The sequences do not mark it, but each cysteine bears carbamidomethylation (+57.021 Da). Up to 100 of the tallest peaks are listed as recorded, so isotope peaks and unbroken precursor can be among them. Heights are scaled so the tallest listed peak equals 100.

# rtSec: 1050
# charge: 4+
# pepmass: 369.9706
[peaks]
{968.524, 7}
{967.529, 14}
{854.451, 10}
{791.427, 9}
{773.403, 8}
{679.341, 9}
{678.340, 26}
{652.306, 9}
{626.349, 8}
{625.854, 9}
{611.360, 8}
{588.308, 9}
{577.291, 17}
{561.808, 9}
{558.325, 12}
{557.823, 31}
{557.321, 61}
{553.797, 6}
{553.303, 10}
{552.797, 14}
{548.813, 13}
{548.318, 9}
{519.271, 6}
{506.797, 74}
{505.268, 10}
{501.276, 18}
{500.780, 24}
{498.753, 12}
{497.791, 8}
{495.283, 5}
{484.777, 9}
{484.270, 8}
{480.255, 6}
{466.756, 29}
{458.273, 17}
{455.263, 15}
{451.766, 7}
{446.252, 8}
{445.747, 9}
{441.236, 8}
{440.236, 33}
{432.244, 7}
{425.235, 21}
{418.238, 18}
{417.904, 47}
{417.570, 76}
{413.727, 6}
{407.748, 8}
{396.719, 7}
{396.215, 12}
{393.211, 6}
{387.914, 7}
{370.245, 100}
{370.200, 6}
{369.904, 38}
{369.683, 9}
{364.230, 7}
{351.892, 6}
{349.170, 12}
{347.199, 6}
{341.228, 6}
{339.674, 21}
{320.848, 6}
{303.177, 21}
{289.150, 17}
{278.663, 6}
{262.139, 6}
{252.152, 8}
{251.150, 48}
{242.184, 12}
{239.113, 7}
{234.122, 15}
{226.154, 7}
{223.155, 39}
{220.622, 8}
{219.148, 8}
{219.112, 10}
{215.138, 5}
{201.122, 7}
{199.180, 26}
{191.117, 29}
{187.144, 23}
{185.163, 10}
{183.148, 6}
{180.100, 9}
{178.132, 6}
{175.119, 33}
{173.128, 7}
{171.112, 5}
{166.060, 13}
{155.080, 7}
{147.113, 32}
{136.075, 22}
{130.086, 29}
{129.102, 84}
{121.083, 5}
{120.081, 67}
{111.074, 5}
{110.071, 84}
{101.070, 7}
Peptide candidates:
1) LLHLARPKAQSDK - 99%
Modifications: none
Calculated monoisotopic mass: 1475.8572 Da
Precursor error: -2.7 ppm
Labelled peaks: y1 147.113, y2 262.139, y3 349.170, y7 773.403, y9^2 500.780, y10^2 557.321, y11^2 625.854, y11^3 417.570, y12^3 455.263, b3 364.230, y1-18 129.102, y1-17 130.086, y10-18^2 548.318, y10-17^2 548.813, a2 199.180, int(LAR) 341.228, immonium Q 101.070, immonium H 110.071, immonium H M+1 111.074, y11^3 M+1 417.904, y11^3 M+2 418.238, y10^2 M+1 557.823, y10^2 M+2 558.325

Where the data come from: Precursors were fragmented using HCD. The peptides are synthetic standards.